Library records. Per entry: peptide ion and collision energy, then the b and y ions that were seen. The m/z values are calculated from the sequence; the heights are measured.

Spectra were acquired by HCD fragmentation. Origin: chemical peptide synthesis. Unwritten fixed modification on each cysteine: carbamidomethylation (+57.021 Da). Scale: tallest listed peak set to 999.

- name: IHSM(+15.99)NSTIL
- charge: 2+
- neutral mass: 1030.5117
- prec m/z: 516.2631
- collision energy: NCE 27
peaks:
    132.102;555 <y1>
    245.186;402 <y2>
    251.150;66 <b2>
    300.134;92 <b5++>
    338.182;18 <b3>
    343.650;97 <b6++>
    346.234;15 <y3>
    394.174;110 <b7++>
    450.716;22 <b8++>
    485.218;31 <b4>
    599.261;340 <b5>
    686.293;148 <b6>
    787.340;999 <b7>
    900.424;554 <b8>
END

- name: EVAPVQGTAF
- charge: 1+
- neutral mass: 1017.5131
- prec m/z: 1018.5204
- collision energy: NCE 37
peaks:
    166.086;435 <y1>
    229.118;999 <b2>
    237.123;646 <y2>
    300.155;477 <b3>
    338.171;134 <y3>
    395.193;74 <y4>
    397.208;408 <b4>
    496.277;125 <b5>
    523.251;323 <y5>
    624.335;62 <b6>
    719.372;321 <y7>
    790.409;64 <y8>
END

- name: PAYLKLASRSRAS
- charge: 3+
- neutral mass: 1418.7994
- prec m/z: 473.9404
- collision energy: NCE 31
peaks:
    106.050;22 <y1>
    169.097;233 <b2>
    177.087;2 <y2>
    332.160;80 <b3>
    367.699;15 <y7++>
    420.220;11 <y4>
    424.241;69 <y8++>
    488.288;229 <y9++>
    544.830;333 <y10++>
    573.340;4 <b5>
    626.362;999 <y11++>
    661.881;891 <y12++>
    663.353;4 <y6>
    734.390;5 <y7>
END

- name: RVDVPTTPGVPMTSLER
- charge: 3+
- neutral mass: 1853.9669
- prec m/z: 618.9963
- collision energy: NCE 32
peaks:
    175.119;66 <y1>
    256.177;4 <b2>
    284.166;7 <b5++>
    304.162;10 <y2>
    334.690;3 <b6++>
    371.204;102 <b3>
    385.214;4 <b7++>
    417.213;341 <y7++>
    462.251;26 <b9++>
    470.272;173 <b4>
    504.278;50 <y4>
    511.785;6 <b10++>
    543.784;61 <y10++>
    560.311;11 <b11++>
    567.325;4 <b5>
    594.308;4 <y11++>
    605.325;224 <y5>
    668.373;79 <b6>
    736.366;131 <y6>
    742.893;4 <y14++>
    769.420;321 <b7>
    833.419;999 <y7>
    923.495;253 <b9>
    932.487;20 <y8>
    989.508;50 <y9>
    1022.563;131 <b10>
    1086.561;118 <y10>
END